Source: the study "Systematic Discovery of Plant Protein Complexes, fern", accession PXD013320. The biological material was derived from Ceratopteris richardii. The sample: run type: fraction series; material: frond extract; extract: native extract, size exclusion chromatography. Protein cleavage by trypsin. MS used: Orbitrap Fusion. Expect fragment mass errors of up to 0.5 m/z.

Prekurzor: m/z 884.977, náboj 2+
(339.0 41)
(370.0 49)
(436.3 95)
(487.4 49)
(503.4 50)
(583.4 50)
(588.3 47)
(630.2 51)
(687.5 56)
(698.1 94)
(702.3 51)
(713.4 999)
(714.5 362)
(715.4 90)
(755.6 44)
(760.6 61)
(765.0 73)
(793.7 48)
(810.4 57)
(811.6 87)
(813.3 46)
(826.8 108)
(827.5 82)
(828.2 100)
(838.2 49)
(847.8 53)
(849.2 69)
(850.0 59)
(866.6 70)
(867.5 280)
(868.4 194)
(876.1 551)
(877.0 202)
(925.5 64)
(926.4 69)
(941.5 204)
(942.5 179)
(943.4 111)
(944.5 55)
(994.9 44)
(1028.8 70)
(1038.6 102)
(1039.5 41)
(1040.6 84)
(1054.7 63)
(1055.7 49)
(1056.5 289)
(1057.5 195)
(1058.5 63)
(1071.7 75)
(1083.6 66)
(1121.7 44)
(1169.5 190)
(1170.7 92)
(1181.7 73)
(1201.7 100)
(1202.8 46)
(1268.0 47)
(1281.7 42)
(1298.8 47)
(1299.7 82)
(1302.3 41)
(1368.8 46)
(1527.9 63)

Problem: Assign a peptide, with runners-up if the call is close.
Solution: QIQTEDIDIPLTQVR
Match probability: 0.99

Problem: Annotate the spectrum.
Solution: y4 at 503.4; y6 at 713.4; y7 at 826.8; y8 at 941.5; y9 at 1054.7; y10 at 1169.5; y11 at 1298.8; y13 at 1527.9; b3 at 370.0; b7 at 828.2; b9 at 1056.5; y11-NH3 at 1281.7; b5-NH3 at 583.4; b6-NH3 at 698.1; b7-H2O at 810.4; b8-H2O at 925.5; b8-NH3 at 926.4; b9-H2O at 1038.6; prec-H2O++ at 876.1; y6 isotope at 714.5; y9 isotope at 1055.7; b9 isotope at 1057.5; y10 isotope at 1170.7

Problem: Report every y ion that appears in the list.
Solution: y4, y6, y7, y8, y9, y10, y11 and y13.

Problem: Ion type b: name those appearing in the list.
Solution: b3, b7 and b9.